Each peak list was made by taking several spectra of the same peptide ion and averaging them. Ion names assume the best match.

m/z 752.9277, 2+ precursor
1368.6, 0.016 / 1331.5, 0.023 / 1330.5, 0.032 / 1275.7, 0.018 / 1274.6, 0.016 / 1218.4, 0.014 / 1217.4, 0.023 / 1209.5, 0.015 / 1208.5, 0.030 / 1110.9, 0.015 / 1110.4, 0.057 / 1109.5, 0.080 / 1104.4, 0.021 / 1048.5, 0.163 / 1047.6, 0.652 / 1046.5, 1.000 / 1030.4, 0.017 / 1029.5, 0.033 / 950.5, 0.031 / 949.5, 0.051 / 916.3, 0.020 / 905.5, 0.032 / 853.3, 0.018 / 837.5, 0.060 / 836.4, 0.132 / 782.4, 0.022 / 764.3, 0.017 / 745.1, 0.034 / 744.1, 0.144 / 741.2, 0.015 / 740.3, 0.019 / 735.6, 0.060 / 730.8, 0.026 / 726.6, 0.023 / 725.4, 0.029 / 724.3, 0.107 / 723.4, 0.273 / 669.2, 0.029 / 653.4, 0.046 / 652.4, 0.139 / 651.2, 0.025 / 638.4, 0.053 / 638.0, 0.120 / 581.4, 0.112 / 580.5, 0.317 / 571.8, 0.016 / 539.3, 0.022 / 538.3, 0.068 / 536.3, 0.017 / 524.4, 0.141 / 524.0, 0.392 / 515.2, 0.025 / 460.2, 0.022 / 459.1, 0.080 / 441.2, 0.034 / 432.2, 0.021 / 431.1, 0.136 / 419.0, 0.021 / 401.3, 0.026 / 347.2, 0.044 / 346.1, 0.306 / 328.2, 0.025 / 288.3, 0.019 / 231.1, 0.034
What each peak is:
mz,ion
401.3,y(3)+
538.3,y(4)+
652.4,y(5)+
723.4,y(6)+
836.4,y(7)+
1046.5,y(9)+
524.0,y(9)++
580.5,y(10)++
638.0,y(11)++
231.1,b(2)+
346.1,b(3)+
459.1,b(4)+
669.2,b(6)+
782.4,b(7)+
1104.4,b(10)+
1029.5,y(9)-NH3+
328.2,b(3)-H2O+
441.2,b(4)-H2O+
651.2,b(6)-H2O+
431.1,a(4)+
744.1,precursor-H2O++
460.2,b(4)+ 13C
539.3,y(4)+ 13C
653.4,y(5)+ 13C
724.3,y(6)+ 13C
837.5,y(7)+ 13C
1030.4,y(9)-NH3+ 13C
1047.6,y(9)+ 13C
Interpretation: TEDIPLLANHLLR
Confidence: 99%
Modifications: none
Elemental formula: C67H113N19O20
Backbone bonds with an ion: 8 of 12
Organism: Escherichia coli
Order taken from the database: T1-E2, P5-L6, L11-R13

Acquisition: Taxonomy: Escherichia coli. The fragments were produced by CID. The fragment scans are low resolution (about ±0.5 m/z).